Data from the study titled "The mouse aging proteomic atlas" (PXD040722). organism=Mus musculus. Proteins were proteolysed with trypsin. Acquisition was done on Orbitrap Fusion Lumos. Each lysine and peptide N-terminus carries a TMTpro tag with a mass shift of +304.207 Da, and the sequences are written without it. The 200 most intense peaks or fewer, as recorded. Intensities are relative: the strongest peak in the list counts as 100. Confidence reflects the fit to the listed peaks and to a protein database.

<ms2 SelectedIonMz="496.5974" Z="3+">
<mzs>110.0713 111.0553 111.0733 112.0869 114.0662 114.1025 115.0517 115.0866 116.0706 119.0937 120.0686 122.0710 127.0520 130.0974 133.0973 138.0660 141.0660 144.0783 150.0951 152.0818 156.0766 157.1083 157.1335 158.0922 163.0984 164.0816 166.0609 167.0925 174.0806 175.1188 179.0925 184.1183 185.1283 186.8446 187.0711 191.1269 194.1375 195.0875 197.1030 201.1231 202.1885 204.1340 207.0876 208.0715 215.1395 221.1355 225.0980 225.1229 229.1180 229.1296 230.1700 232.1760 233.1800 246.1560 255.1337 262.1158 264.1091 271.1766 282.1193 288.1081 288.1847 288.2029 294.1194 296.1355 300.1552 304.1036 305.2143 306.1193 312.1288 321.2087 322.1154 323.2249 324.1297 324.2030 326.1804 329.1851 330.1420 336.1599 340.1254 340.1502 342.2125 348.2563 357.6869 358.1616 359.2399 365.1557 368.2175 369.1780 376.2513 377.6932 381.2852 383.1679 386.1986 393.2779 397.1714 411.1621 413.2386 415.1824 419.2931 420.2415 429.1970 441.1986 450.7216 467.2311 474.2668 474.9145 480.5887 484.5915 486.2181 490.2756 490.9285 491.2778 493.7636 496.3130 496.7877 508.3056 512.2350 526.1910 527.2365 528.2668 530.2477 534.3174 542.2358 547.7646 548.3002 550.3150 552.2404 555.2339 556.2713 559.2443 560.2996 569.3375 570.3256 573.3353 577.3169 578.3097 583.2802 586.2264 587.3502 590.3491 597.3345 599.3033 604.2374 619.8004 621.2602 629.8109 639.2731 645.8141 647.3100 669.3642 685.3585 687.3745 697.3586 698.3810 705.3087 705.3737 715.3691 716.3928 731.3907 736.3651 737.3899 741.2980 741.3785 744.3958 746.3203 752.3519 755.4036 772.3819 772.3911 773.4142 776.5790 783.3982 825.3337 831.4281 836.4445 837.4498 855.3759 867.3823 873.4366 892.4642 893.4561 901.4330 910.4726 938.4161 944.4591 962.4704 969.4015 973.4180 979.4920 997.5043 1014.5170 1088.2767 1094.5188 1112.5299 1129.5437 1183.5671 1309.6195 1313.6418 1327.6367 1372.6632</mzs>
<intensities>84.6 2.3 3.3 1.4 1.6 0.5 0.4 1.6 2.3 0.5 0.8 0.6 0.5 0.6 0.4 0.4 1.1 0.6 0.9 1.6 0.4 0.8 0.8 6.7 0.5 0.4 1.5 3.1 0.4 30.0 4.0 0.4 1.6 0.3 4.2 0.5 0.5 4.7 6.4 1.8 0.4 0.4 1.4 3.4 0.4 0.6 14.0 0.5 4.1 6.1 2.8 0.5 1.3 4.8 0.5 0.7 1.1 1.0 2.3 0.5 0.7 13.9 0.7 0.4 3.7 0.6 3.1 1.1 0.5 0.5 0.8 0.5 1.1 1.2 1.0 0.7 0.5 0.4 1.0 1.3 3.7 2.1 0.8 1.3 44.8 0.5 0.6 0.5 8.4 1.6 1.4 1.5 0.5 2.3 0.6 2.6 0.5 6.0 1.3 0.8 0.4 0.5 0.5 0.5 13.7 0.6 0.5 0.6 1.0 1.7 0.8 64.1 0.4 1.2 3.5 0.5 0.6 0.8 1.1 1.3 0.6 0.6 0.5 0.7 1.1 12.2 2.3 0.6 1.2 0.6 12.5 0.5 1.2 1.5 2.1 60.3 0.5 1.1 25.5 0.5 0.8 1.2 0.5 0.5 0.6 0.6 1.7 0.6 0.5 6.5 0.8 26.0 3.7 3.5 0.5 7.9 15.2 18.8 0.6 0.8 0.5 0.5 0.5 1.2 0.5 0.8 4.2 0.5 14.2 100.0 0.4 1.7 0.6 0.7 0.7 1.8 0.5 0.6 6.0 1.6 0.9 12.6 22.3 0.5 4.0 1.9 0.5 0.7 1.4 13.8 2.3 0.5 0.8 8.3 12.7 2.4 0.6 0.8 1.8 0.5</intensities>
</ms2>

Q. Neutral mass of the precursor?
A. It comes to 1486.770 Da, via (m/z − 1.00728) × 3.

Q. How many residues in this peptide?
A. Residue count: 11.

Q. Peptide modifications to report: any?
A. None.

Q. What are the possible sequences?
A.
- ADSHGELDLAR: firm

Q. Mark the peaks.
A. [(110.0713, "Imm-H"), (111.0733, "Imm-H M+1"), (112.0869, "Imm-R-NH3"), (157.1083, "y1-H2O"), (157.1335, "internal LA-CO"), (158.0922, "y1-NH3"), (167.0925, "internal HG-CO"), (175.1188, "y1"), (185.1283, "internal LA"), (187.0711, "internal GE"), (195.0875, "internal HG"), (197.1030, "internal SH-CO"), (201.1231, "internal LD-CO"), (207.0876, "internal SH-H2O"), (225.0980, "internal SH"), (229.1180, "internal LD"), (229.1296, "y2-NH3"), (246.1560, "y2"), (264.1091, "internal SHG-H2O"), (282.1193, "internal SHG"), (300.1552, "internal GEL"), (305.2143, "intact tag"), (306.1193, "internal HGE-H2O"), (322.1154, "internal DSH-H2O"), (324.1297, "internal HGE"), (340.1254, "internal DSH"), (340.1502, "internal ELD-H2O"), (342.2125, "y3-NH3"), (348.2563, "a1"), (358.1616, "internal ELD"), (359.2399, "y3"), (376.2513, "b1"), (377.6932, "b5-H2O(2+)"), (411.1621, "internal SHGE"), (413.2386, "internal LDLA"), (415.1824, "internal GELD"), (474.2668, "y4"), (491.2778, "b2"), (547.7646, "y10-H2O(2+)"), (550.3150, "a3"), (556.2713, "b8-H2O(2+)"), (560.2996, "b3-H2O"), (569.3375, "y5-H2O"), (570.3256, "y5-NH3"), (578.3097, "b3"), (587.3502, "y5"), (687.3745, "a4"), (697.3586, "b4-H2O"), (698.3810, "y6-H2O"), (715.3691, "b4"), (716.3928, "y6"), (744.3958, "precursor(2+)"), (755.4036, "y7-H2O"), (772.3911, "b5"), (773.4142, "y7"), (873.4366, "a6"), (892.4642, "y8-H2O"), (901.4330, "b6"), (910.4726, "y8"), (979.4920, "y9-H2O"), (997.5043, "y9"), (1014.5170, "b7"), (1094.5188, "y10-H2O"), (1112.5299, "y10"), (1129.5437, "b8")]